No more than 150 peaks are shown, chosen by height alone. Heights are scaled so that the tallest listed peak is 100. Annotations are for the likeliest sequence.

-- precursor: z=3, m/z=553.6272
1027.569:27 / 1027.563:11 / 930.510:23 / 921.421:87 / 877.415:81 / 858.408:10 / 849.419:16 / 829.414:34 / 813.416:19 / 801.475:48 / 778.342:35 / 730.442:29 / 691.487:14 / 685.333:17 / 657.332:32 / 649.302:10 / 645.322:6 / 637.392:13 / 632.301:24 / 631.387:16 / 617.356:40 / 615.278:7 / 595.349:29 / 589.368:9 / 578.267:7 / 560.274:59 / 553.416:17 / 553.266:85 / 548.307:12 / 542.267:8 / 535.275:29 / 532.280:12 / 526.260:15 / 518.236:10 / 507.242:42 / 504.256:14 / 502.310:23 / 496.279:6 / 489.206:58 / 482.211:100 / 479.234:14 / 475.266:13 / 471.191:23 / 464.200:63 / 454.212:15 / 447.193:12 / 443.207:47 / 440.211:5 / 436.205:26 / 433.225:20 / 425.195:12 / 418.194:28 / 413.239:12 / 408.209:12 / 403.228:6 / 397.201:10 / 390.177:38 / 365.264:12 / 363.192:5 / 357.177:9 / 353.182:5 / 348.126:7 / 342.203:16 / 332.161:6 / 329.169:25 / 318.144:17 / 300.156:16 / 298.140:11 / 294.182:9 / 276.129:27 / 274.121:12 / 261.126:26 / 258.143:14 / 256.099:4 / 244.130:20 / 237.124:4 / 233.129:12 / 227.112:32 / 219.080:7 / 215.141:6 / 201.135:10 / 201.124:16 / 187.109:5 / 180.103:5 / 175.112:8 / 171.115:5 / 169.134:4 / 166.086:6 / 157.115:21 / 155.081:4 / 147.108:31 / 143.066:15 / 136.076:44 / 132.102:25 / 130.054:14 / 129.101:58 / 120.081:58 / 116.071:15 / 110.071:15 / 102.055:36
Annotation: 102.06 [immonium E]; 120.08 [immonium F]; 129.10 [y1-H2O]; 258.14 [y2-H2O]; 276.13 [b2]; 390.18 [b3]; 615.28 [b5-NH3]; 617.36 [y5]; 632.30 [b5]; 730.44 [y6]; 801.48 [y7]; 858.41 [b7]; 930.51 [y8]; 1027.57 [y9]
Call: FQNLEPEAIDLLEK
Conf.: confident
Chemical formula: C75H119N17O25; Calculated mass: 1657.8563 Da; Mass error: +2.1 ppm; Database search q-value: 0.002; Measured neutral mass: 1657.860 Da

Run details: Digestion enzyme: trypsin.